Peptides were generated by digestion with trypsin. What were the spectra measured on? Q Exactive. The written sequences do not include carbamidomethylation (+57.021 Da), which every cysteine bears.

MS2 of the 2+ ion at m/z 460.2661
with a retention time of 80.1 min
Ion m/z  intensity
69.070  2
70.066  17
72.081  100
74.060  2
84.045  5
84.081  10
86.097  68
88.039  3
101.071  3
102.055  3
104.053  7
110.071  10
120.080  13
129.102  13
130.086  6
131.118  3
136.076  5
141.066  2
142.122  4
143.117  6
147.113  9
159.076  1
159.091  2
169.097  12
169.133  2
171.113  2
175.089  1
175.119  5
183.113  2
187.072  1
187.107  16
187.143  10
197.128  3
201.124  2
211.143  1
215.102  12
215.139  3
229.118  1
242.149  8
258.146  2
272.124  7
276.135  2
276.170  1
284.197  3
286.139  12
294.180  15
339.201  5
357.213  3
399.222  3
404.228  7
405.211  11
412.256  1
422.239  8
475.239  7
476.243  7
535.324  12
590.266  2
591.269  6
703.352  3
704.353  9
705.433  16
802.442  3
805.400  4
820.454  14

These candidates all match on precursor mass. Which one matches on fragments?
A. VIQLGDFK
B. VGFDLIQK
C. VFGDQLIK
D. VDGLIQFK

Candidate D.

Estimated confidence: firm, 99%
Marked peaks:
72.081 immonium V
86.097 immonium L/I
705.433 y6
187.107 a2
294.180 y2
820.454 y7
120.080 immonium F
129.102 y1-H2O
215.102 b2
286.139 internal DGL
535.324 y4
405.211 y3-NH3
84.081 immonium K-NH3
147.113 y1
422.239 y3
242.149 internal IQ
272.124 b3
404.228 y3-H2O
143.117 internal GL-CO
130.086 y1-NH3
84.045 immonium Q-NH3
284.197 internal GLI
101.071 immonium Q
88.039 immonium D
399.222 internal DGLI
802.442 y7-H2O
171.113 internal GL
276.135 internal QF
276.170 y2-H2O
412.256 internal GLIQ